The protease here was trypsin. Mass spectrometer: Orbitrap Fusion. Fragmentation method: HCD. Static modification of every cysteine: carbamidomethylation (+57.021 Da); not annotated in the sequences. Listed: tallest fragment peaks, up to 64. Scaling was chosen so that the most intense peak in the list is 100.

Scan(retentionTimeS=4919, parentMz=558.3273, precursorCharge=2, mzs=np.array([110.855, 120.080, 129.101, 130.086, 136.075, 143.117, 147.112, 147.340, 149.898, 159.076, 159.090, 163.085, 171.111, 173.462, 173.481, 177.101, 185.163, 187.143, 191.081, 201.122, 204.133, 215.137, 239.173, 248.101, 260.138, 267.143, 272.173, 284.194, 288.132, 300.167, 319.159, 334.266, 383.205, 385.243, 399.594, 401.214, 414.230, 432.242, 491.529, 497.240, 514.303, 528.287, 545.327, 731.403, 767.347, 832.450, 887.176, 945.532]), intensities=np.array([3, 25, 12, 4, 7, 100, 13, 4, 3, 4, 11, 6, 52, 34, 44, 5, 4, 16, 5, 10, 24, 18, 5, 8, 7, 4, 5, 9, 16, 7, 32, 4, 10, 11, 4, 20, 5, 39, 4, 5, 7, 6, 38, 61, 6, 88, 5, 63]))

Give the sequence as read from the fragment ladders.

Charge 2+ and m/z 558.3273 put the neutral mass of the precursor at 1114.640 Da.

The y-ion series, read from the C-terminus, with a start of 19.018 (water plus a proton):
y1 147.112: +128.094 = K
y2 204.133: +57.021 = G
y3 319.159: +115.026 = D
y4 432.242: +113.083 = L/I
y5 545.327: +113.085 = L/I
y6 731.403: +186.076 = W
y7 832.450: +101.047 = T
y8 945.532: +113.082 = L/I
The last y ion falls 170.12 short of MH+, which corresponds to possibly A + V, or G + L/I

From the N-terminus, the b series, with one proton (1.007) as its origin:
b2 171.111: +170.104 = possibly A + V, or G + L/I
b3 284.194: +113.083 = L/I
b4 385.243: +101.049 = T

Putting the steps together: [170.104 Da]LTWLLDGK. This is not a full sequence. L = Leu or Ile.

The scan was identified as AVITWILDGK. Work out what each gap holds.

AV weighs 170.106, for the gap of 170.104.
Whole peptide: calculated 1114.639 Da, measured 1114.640.

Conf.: 0.99
Peak labels: y1 (147.112), y2 (204.133), y3 (319.159), y4 (432.242), y5 (545.327), y6 (731.403), y7 (832.450), y8 (945.532), b2 (171.111), b3 (284.194), b4 (385.243), y1-H2O (129.101), y1-NH3 (130.086), y4-H2O (414.230), a2 (143.117), internal IT-CO (187.143), internal IT (215.137), internal TW-CO (260.138), internal WI-CO (272.173), internal TW (288.132), internal WI (300.167), internal ITW-H2O (383.205), internal ITW (401.214), immonium W (159.090)